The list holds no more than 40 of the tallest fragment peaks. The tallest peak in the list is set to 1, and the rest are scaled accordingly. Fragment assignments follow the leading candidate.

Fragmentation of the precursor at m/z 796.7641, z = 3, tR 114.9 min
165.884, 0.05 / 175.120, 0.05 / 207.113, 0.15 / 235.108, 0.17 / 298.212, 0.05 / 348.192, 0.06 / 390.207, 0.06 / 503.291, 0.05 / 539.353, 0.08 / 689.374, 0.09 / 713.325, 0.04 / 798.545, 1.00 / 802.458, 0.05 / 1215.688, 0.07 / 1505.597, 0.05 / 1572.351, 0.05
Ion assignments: 175.12 (y1); 207.11 (a2); 235.11 (b2); 298.21 (ALI internal); 348.19 (b3); 390.21 (y3); 503.29 (y4); 689.37 (y5); 802.46 (y6); 1215.69 (y10)
Call: AYIFIDEAHITQALIWLSQR (good)
Mods: none
Chemical formula: C112H170N28O30
Calculated mass: 2387.2638 Da
Mass error: +2.8 ppm
Bond coverage: 8 of 19
Taxon: Homo sapiens
Measured neutral mass: 2387.270 Da

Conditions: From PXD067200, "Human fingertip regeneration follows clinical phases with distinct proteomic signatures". Sample organism: Homo sapiens. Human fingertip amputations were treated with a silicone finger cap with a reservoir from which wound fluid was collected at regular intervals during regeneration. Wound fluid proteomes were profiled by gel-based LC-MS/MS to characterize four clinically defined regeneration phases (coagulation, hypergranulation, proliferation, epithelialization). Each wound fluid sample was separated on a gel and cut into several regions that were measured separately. Wound fluid proteins separated by gel; gel regions excised, reduced, alkylated, in-gel trypsin digested; retention time peptide standards spiked; nano-LC with trap column, 90 min gradient; Q Exactive HF data-dependent acquisition, label-free. Sample conditions: material: wound fluid; clinical group: fingertip amputation wound; treatment: silicone finger cap. Enzymatic digestion was performed using trypsin. The mass spectrometer used for acquisition was Q Exactive HF.